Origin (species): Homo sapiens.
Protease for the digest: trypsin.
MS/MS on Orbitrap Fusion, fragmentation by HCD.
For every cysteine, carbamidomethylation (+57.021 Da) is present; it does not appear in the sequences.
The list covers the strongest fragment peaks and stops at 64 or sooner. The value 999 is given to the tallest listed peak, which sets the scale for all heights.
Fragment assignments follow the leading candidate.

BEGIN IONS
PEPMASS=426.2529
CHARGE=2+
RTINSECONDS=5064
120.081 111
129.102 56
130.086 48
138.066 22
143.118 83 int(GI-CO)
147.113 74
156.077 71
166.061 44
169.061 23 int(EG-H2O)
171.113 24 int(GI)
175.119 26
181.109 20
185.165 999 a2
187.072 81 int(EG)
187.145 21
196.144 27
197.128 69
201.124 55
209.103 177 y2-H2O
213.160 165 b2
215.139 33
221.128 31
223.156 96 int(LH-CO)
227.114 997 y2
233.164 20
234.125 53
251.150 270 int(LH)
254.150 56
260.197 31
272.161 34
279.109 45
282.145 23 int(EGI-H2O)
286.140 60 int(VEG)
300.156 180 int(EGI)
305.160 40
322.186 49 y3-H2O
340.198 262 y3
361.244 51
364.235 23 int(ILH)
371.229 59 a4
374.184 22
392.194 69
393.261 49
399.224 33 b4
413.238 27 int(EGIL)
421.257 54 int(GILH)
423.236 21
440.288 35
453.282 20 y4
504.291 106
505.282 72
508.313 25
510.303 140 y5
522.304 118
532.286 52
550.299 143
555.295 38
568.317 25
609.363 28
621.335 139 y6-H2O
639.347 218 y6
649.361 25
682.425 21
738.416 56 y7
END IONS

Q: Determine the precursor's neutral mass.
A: 850.491 Da, the result of (m/z minus 1.00728) times 2.

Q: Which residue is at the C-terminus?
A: The residue is alanine (A).

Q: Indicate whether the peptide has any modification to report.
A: No.

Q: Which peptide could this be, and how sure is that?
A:
- LVEGILHA (99%)

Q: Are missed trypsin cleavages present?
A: It has none.

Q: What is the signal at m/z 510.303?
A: The annotation at m/z 510.303 is y5, which stands for the last 5 residues (GILHA), charge 1+.

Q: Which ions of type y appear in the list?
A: y2, y3, y4, y5, y6 and y7.

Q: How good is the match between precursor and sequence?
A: That is an error of 0.0 ppm, since the calculated m/z is 426.2529.